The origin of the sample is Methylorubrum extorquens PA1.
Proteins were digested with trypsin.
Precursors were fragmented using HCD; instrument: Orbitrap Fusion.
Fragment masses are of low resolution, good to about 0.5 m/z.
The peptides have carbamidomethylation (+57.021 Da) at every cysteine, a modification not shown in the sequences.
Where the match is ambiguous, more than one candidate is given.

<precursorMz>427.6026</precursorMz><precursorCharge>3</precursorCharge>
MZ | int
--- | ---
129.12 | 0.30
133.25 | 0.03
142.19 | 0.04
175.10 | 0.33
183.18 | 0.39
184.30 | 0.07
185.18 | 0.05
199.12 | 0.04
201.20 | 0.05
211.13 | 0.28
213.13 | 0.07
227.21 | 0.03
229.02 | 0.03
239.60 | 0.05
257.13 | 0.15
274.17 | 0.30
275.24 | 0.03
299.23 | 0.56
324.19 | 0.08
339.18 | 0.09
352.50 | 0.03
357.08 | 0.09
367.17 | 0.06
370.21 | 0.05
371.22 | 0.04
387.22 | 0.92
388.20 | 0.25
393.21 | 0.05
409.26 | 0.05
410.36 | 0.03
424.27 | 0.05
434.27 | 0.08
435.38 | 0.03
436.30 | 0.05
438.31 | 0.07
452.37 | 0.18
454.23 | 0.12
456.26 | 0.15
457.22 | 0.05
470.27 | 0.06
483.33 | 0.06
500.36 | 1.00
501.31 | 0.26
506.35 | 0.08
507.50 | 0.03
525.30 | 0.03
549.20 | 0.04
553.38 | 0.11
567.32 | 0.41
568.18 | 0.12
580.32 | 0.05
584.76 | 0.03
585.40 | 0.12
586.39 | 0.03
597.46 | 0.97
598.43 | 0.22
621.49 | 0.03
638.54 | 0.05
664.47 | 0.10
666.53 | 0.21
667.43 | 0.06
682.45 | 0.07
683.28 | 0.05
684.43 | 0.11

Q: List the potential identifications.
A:
  EVKIDVPLIVR - 99%

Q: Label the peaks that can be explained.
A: y4 at 500.36, y5 at 597.46, y3 at 387.22, y5^2+ at 299.23, b5-H2O or y10-H2O^2+ at 567.32, y1 at 175.10, y2 at 274.17, b2-H2O at 211.13, y4 isotope at 501.31, y3 isotope at 388.20, y5 isotope at 598.43, b4-H2O at 452.37, y2-NH3 at 257.13, b5 at 585.40, b6 at 684.43, b3-H2O at 339.18, b3 at 357.08, b4 at 470.27, y4-NH3 at 483.33, y3-NH3 at 370.21, a2 at 201.20, b5 isotope at 586.39

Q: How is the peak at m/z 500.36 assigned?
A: m/z 500.36: y4, the last 4 residues (LIVR), charge 1+.

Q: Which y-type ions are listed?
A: y1, y2, y3, y4 and y5.